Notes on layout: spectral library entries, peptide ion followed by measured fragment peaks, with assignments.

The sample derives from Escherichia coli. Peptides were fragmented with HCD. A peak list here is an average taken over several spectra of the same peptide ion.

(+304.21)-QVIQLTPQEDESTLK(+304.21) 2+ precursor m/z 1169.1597
1) (139.088,104)
2) (141.094,80)
3) (141.104,71)
4) (143.101,159)
5) (145.101,170)
6) (145.111,105)
7) (147.110,146)
8) (149.118,109)
9) (201.185,311)
10) (203.185,106)
11) (205.192,119)
12) (219.195,237)
13) (221.196,72)
14) (223.203,76)
15) (226.120,89) (int. PQ)
16) (305.212,167) (cleaved tag)
17) (355.164,60) (int. PQE)
18) (405.276,94) (a1)
19) (433.272,999) (b1)
20) (434.269,148) (b1 isotope)
21) (451.319,427) (y1)
22) (470.193,82) (int. PQED)
23) (504.347,162) (a2)
24) (532.341,616) (b2)
25) (564.405,112) (y2)
26) (599.237,80) (int. PQEDE)
27) (617.429,66) (a3)
28) (645.427,411) (b3)
29) (745.487,60) (a4)
30) (752.487,104) (y4)
31) (773.487,438) (b4)
32) (881.532,83) (y5)
33) (886.572,319) (b5)
34) (943.600,82)
35) (969.610,137) (b6-H2O)
36) (987.621,282) (b6)
37) (1046.509,61)
38) (1350.716,309) (y9)
39) (1451.769,120) (y10)
40) (2033.131,93)
Confidence: secure, 99%

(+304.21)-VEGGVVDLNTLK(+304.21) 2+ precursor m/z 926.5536
1) (139.087,198)
2) (141.094,153)
3) (141.103,211)
4) (143.100,305)
5) (143.110,121)
6) (145.101,378)
7) (145.110,211)
8) (147.109,283)
9) (149.117,207)
10) (161.111,112)
11) (163.098,107)
12) (163.111,140)
13) (166.102,263)
14) (175.120,105)
15) (201.184,860)
16) (203.184,237)
17) (205.191,278)
18) (219.194,649)
19) (221.195,163)
20) (223.201,201)
21) (259.093,122)
22) (305.210,436) (cleaved tag)
23) (376.285,169) (a1)
24) (404.279,999) (b1)
25) (451.317,758) (y1)
26) (533.323,503) (b2)
27) (564.401,169) (y2)
28) (590.343,105) (b3)
29) (665.449,128) (y3)
30) (718.438,176)
31) (779.490,106) (y4)
32) (892.576,207) (y5)
33) (960.531,571) (b7)
34) (1007.602,102) (y6)
35) (1073.610,181) (b8)
36) (1187.655,176) (b9)
37) (1319.782,123) (y10)
38) (1448.822,152) (y11)
39) (1547.897,492)
40) (1549.887,130)
Confidence: secure, 99%

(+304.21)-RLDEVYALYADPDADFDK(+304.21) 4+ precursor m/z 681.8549
1) (103.055,58)
2) (110.073,160)
3) (136.077,999) (Imm-Y)
4) (141.104,58)
5) (143.101,67)
6) (145.102,70)
7) (185.094,143) (int. DP-CO)
8) (201.185,212)
9) (203.186,68)
10) (205.192,78)
11) (207.115,57) (int. YA-CO)
12) (213.089,414) (int. DP)
13) (219.195,203)
14) (223.203,75)
15) (235.110,167) (int. YA)
16) (284.126,109) (int. ADP)
17) (305.212,79) (cleaved tag)
18) (323.223,101)
19) (328.117,89) (int. DPD)
20) (345.218,73) (b3++)
21) (350.138,84) (int. YAD)
22) (399.155,235) (int. ADPD)
23) (409.740,115) (b4++)
24) (451.319,368) (y1)
25) (459.275,171) (b5++)
26) (526.810,69)
27) (540.807,395) (b6++)
28) (566.348,274) (y2)
29) (576.326,830) (b7++)
30) (632.869,268) (b8++)
31) (689.432,59) (b3)
32) (713.418,140) (y3)
33) (714.411,83) (y3 isotope)
34) (807.437,91) (b11++)
35) (818.474,60) (b4)
36) (828.445,95) (y4)
37) (917.542,107) (b5)
38) (1080.606,64) (b6)
39) (1151.646,204) (b7)
40) (1264.731,94) (b8)
Confidence: secure, 99%

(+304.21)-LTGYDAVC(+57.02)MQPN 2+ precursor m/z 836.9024
1) (101.072,60) (Imm-Q)
2) (104.053,122) (Imm-M)
3) (133.044,167) (Imm-C(cam))
4) (133.061,256) (y1)
5) (136.076,31) (Imm-Y)
6) (139.087,33)
7) (143.100,31)
8) (145.101,38)
9) (149.117,29)
10) (181.098,28)
11) (201.184,41)
12) (209.093,34)
13) (213.088,188) (y2-NH3)
14) (216.081,93)
15) (219.194,36)
16) (230.114,999) (y2)
17) (260.107,51) (int. VC(+57.02))
18) (264.084,80) (int. C(+57.02)M-CO)
19) (292.079,59) (int. C(+57.02)M)
20) (305.210,55) (cleaved tag)
21) (309.106,28)
22) (340.163,60) (y3-H2O)
23) (390.300,30) (a1)
24) (418.295,248) (b1)
25) (420.138,51) (int. C(+57.02)MQ)
26) (501.333,30) (b2-H2O)
27) (519.343,76) (b2)
28) (576.365,59) (b3)
29) (711.433,35) (a4)
30) (739.430,62) (b4)
31) (854.456,299) (b5)
32) (897.499,29) (a6)
33) (925.494,295) (b6)
34) (996.568,34) (a7)
35) (1024.563,198) (b7)
36) (1093.584,80)
37) (1156.598,33) (a8)
38) (1184.595,92) (b8)
39) (1315.635,32) (b9)
40) (1443.691,32) (b10)
Confidence: secure, 99%

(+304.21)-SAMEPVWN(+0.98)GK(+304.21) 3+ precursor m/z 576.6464
1) (102.056,169) (Imm-E)
2) (104.054,140) (Imm-M)
3) (130.066,187)
4) (132.082,173)
5) (133.044,93)
6) (143.102,87)
7) (145.101,80)
8) (145.111,70)
9) (147.110,91)
10) (159.093,999) (Imm-W)
11) (169.135,301) (int. PV-CO)
12) (170.061,192)
13) (197.130,92) (int. PV)
14) (201.185,275)
15) (203.185,90)
16) (205.192,110)
17) (219.195,268)
18) (221.196,86)
19) (223.203,99)
20) (246.129,79)
21) (285.090,92)
22) (305.212,125) (cleaved tag)
23) (374.234,77)
24) (392.245,148) (b1)
25) (396.715,82) (y4-NH3++)
26) (445.272,77) (b2-H2O)
27) (451.319,186) (y1)
28) (463.283,317) (b2)
29) (508.341,426) (y2)
30) (566.330,75) (a3)
31) (594.325,302) (b3)
32) (605.330,211)
33) (623.370,432) (y3)
34) (695.373,96) (a4)
35) (718.408,130)
36) (723.369,656) (b4)
37) (809.450,190) (y4)
38) (820.422,118) (b5)
39) (891.497,73) (y5-NH3)
40) (919.492,150) (b6)
Confidence: secure, 99%